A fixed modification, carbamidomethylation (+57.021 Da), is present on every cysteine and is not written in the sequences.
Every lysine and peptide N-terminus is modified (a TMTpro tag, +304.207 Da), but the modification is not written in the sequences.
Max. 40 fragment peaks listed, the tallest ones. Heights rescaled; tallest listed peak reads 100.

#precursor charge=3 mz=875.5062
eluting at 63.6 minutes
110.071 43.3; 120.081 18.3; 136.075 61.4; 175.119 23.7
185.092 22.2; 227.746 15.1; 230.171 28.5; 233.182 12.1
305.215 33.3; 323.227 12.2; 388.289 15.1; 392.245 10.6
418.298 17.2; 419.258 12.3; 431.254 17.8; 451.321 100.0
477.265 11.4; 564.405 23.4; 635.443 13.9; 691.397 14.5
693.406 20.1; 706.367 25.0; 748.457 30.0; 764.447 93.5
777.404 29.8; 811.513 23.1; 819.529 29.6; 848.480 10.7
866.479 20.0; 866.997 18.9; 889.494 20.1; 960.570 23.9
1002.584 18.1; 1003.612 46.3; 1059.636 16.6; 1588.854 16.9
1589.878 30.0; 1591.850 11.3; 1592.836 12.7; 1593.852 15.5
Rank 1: TSSLAPVVGTTTTTPSPSAIK
Assignment confidence: 0.90
Calculated monoisotopic mass: 2623.4929 Da; Matched intensity: 39%; Order not fixed by the main ion series: T1-L4, P6-V7, G9-T14, P15-S16, P17-S18
Fragment annotation: y1 = 451.32 | b5 = 764.45 | y7 = 1003.61 | tag ion = 305.22 | y5 = 819.53 | b7 = 960.57 | y2 = 564.41 | b4 = 693.41 | b8 = 1059.64 | y3 = 635.44

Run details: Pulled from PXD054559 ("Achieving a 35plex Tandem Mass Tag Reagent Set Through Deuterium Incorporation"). This one is from Homo sapiens. Sample conditions: material: cells. Protein cleavage by trypsin. Fragment ions were generated by HCD.